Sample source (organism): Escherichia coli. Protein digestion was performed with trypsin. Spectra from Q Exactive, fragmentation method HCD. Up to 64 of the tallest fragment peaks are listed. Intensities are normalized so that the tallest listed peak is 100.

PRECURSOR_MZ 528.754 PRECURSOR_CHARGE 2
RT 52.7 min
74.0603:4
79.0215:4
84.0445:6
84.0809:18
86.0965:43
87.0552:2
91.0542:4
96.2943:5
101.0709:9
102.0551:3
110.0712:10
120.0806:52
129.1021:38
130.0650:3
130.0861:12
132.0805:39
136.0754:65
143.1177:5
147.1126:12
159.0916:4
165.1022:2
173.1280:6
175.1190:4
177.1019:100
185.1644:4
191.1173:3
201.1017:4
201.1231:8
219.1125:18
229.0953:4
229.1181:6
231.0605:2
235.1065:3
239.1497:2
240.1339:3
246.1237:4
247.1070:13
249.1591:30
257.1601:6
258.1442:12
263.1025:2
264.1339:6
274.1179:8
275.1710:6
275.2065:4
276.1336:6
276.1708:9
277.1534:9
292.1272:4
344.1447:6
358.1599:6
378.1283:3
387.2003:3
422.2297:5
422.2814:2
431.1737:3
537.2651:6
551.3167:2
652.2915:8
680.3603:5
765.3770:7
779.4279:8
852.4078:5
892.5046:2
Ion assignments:
  147.1126 y1 +K
  275.1710 y2 +Q
  537.2651 y4 +DF
  652.2915 y5 +D
  765.3770 y6 +I
  852.4078 y7 +S
  292.1272 b2 +[Carbamidomethyl]-FS
  129.1021 y1-H2O
  130.0861 y1-NH3
  257.1601 y2-H2O
  258.1442 y2-NH3
  274.1179 b2-H2O
  387.2003 b3-H2O
  177.1019 a1
  264.1339 a2
  173.1280 internal SI-CO
  201.1231 internal SI
  229.1181 internal ID
  231.0605 internal DD
  235.1065 internal DF-CO
  263.1025 internal DF
  276.1336 internal FQ
  344.1447 internal IDD
  378.1283 internal DDF
  431.1737 internal SIDD
  84.0445 immonium Q-NH3
  84.0809 immonium K-NH3
  86.0965 immonium L/I
  101.0709 immonium Q
  120.0806 immonium F
Peptide call: [Carbamidomethyl]-FSIDDFQK
Confidence in the match: 75%
Other possibilities: anything else, probability 25%